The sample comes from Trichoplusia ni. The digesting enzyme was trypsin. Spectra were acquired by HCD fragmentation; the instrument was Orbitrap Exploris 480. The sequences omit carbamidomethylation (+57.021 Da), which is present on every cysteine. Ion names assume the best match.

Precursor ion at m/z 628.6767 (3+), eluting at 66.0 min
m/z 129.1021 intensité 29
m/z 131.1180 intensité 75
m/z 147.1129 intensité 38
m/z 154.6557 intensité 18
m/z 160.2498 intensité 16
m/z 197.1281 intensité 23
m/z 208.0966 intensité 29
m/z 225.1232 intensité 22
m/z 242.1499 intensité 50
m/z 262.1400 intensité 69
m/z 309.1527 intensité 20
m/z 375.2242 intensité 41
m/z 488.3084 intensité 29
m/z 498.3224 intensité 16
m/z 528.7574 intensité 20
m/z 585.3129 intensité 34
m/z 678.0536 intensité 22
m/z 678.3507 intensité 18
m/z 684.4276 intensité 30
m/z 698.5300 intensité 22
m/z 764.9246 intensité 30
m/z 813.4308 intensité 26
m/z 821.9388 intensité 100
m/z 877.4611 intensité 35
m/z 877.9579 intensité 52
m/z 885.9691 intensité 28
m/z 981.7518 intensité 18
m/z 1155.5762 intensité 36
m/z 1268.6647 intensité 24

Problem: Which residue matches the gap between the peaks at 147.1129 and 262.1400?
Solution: The peaks are 115.0271 apart, matching aspartate (D) with residue mass 115.0269.

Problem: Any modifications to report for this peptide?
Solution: No modification to report.

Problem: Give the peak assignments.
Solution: 821.9388 (y15(2+)), 262.1400 (y2), 877.9579 (y16-NH3(2+) iso1), 242.1499 (b2), 375.2242 (y3), 147.1129 (y1), 877.4611 (y16-NH3(2+)), 764.9246 (y14(2+)), 684.4276 (y6), 129.1021 (y1-H2O), 488.3084 (y4), 885.9691 (y16(2+)), 813.4308 (y15-NH3(2+)), 197.1281 (int. PV), 225.1232 (b2-NH3)

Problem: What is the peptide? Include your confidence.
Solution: LQNSTDASRNLPVLIDK (99%)

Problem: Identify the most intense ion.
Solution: m/z 821.9388 is labelled y15(2+), which refers to the last 15 residues (NSTDASRNLPVLIDK), charge 2+.

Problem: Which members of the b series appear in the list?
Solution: b2.